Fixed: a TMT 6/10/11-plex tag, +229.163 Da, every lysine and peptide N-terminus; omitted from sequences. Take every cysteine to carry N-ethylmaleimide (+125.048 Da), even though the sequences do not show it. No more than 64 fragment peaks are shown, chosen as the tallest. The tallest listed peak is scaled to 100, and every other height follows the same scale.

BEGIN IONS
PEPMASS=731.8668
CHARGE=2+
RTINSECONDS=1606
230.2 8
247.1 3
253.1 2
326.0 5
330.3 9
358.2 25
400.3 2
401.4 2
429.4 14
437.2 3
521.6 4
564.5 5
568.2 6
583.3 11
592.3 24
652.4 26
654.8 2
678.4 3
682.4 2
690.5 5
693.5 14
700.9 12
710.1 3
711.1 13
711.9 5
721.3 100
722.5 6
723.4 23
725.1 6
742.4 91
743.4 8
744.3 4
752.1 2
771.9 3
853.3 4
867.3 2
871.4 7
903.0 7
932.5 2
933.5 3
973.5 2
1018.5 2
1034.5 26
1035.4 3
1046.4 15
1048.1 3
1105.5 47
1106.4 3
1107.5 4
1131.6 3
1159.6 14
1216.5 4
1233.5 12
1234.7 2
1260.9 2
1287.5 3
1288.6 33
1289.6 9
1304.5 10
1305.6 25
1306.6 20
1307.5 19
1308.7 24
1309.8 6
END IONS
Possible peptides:
  QAYEPCLER (prob. 99%)
Modifications: only the fixed ones
Elemental formula: C61[13C]4H100N15[15N]O20S
Theoretical neutral mass: 1461.7125 Da
Precursor mass error: +4.5 ppm
Cleavages seen: 7 of 8
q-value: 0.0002
Protein match: Unconventional myosin-Ib (Myo1b, P46735)
Species: Mus musculus
Residues the ladder does not order: P5-C6
Assigned peaks: y5 = 742.4, y6 = 871.4, y7 = 1034.5, y8 = 1105.5, b1 = 358.2, b2 = 429.4, b3 = 592.3, b4 = 721.3, b6 = 1046.4, b7 = 1159.6, b8 = 1288.6, y6-H2O = 853.3, a1 = 330.3, a6 = 1018.5, a7 = 1131.6, b4 M+1 = 722.5, y5 M+1 = 743.4, y7 M+1 = 1035.4, y8 M+1 = 1106.4, b8 M+1 = 1289.6

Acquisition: The sample is from Mus musculus. The protease used was trypsin. Fragmentation by CID; spectra measured on LTQ Orbitrap Velos. The fragment scans are low resolution (about ±0.5 m/z).